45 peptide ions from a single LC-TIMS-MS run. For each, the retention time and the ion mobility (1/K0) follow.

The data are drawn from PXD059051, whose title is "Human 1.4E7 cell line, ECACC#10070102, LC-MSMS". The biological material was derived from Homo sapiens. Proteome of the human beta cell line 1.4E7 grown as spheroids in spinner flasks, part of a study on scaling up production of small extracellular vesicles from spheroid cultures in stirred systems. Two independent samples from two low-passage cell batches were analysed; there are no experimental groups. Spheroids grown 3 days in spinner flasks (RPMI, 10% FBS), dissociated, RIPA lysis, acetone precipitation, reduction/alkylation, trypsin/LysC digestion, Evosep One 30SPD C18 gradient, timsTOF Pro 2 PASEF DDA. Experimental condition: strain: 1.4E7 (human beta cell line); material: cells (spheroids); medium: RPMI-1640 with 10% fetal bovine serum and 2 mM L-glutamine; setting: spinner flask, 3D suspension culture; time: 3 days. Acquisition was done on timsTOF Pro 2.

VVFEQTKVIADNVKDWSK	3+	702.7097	30.1	0.966
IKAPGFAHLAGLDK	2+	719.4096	25.5	1.012
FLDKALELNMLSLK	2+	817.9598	38.0	1.078
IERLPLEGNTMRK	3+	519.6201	16.4	0.820
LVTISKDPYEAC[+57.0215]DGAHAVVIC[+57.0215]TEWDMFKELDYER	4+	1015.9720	39.6	1.098
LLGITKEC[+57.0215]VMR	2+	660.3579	22.4	0.977
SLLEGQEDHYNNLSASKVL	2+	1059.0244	28.8	1.216
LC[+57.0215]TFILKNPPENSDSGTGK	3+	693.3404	24.0	0.869
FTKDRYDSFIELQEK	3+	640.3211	25.0	0.850
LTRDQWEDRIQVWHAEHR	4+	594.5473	23.2	0.836
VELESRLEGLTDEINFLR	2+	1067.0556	41.1	1.225
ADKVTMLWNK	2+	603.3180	22.2	0.883
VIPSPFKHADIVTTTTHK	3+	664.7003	20.4	0.922
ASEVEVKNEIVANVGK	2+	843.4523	22.4	1.075
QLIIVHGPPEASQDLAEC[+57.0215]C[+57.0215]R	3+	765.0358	27.0	0.901
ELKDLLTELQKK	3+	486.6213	32.8	0.792
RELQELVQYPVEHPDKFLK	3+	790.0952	29.6	1.023
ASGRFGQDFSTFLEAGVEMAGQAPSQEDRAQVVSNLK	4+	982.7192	41.3	1.169
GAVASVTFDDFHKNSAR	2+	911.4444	19.8	1.152
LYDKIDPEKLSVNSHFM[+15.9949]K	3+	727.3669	23.7	0.977
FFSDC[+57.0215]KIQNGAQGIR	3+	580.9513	19.4	0.827
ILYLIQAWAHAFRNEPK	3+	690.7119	41.9	0.916
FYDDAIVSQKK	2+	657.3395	16.2	0.975
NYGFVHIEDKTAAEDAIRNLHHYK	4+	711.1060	27.8	0.912
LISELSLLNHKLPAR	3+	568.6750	31.0	0.905
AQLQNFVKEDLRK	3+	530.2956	20.6	0.781
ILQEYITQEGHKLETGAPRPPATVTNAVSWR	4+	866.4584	31.9	0.974
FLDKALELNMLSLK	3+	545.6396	38.0	0.817
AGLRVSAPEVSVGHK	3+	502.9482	16.7	0.814
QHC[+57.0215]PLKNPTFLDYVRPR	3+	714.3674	26.6	0.966
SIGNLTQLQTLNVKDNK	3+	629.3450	28.4	0.877
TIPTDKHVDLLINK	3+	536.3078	21.8	0.818
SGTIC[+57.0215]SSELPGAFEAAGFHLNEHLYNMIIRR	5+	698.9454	40.7	0.906
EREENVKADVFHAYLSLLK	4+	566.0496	37.5	0.884
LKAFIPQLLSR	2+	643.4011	34.1	0.967
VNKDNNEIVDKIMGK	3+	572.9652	24.3	0.823
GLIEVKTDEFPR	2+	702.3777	26.2	1.023
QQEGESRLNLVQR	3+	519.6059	14.3	0.809
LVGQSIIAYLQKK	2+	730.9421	35.2	1.061
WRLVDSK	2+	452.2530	15.3	0.788
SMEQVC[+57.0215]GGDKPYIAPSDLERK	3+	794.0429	20.7	0.965
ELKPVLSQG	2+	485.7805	16.4	0.803
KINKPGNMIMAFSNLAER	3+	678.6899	32.9	0.870
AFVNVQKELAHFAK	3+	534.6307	30.3	0.793
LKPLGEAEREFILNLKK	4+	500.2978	32.6	0.784